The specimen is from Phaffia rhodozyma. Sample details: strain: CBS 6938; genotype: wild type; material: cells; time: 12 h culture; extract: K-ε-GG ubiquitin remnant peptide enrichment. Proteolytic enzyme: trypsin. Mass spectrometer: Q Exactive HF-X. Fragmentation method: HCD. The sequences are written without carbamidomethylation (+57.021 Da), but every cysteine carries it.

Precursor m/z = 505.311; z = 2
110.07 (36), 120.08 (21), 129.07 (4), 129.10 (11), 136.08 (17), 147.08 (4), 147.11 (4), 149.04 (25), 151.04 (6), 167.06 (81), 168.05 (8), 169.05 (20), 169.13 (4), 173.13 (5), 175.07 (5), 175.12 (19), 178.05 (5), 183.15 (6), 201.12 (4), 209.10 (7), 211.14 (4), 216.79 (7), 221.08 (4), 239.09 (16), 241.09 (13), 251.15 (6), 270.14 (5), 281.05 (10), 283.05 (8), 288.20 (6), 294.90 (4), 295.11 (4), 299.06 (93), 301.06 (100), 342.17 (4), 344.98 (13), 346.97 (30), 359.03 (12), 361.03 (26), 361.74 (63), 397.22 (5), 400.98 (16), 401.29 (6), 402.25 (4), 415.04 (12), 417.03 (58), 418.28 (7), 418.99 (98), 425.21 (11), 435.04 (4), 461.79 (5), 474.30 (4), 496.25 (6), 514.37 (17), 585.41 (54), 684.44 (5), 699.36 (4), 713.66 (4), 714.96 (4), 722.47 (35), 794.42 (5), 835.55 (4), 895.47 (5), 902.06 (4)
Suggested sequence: SSIHALLLR 99%
Elemental formula: C45H80N14O12
Matched intensity: 26%
Bonds covered: 8 of 8
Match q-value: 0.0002
Taxon: Phaffia rhodozyma
Measured neutral mass: 1008.607 Da
Order not fixed by the main ion series: none
Matched peaks:
- 110.07: immonium H
- 147.08: a2
- 175.07: b2
- 175.12: y1
- 270.14: b3-H2O
- 288.20: y2
- 361.74: y6^2
- 397.22: a4
- 401.29: y3
- 418.28: y7^2
- 425.21: b4
- 461.79: y8^2
- 496.25: b5
- 514.37: y4
- 585.41: y5
- 722.47: y6
- 835.55: y7